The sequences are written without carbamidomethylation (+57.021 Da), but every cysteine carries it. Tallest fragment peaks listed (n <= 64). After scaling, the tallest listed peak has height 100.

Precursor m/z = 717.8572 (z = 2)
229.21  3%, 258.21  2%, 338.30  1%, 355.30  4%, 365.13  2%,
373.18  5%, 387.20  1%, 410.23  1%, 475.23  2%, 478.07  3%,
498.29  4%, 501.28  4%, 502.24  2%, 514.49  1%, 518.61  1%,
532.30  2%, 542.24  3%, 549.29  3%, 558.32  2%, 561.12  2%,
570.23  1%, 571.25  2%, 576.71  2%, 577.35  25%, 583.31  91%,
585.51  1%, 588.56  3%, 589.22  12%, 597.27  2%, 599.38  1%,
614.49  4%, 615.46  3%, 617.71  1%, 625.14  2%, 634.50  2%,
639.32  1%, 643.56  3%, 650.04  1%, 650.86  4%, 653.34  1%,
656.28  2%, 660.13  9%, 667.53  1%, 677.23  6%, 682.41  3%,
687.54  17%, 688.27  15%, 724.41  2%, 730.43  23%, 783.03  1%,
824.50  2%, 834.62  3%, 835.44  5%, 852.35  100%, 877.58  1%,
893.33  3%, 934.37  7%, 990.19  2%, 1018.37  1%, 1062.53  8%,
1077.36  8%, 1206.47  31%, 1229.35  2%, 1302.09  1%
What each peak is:
y_2 229.21
y_5 583.31
y_6 730.43
y_8 934.37
y_9 1062.53
b_3 373.18
b_4 501.28
b_5 558.32
b_7 852.35
b_9 1077.36
b_10 1206.47
b_3-H2O 355.30
b_6-NH3 688.27
b_7-NH3 835.44
Sequence: CLVQGFFPQEPL - 0.99
Modified residues: only the fixed ones
Chemical formula: C67H99N15O18S
Monoisotopic mass: 1433.7013 Da
Intensity explained: 66%
Bond coverage: 7 of 11
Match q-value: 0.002
Measured neutral mass: 1433.700 Da
Termini: one end was not made by the enzyme
Order not shown by the fragments: C1-V3, P8-Q9, P11-L12

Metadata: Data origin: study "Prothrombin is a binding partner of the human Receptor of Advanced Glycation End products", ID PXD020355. The sample material stems from Homo sapiens. Sample conditions: material: plasma; extract: pull-down eluate, SDS-PAGE gel band, trypsin and chymotrypsin in-gel digest; fraction: gel spot 14. The digestion used chymotrypsin. Peptides were fragmented with CID and the spectra were recorded on LTQ Orbitrap. MS2 resolution: low (0.5 m/z tolerance).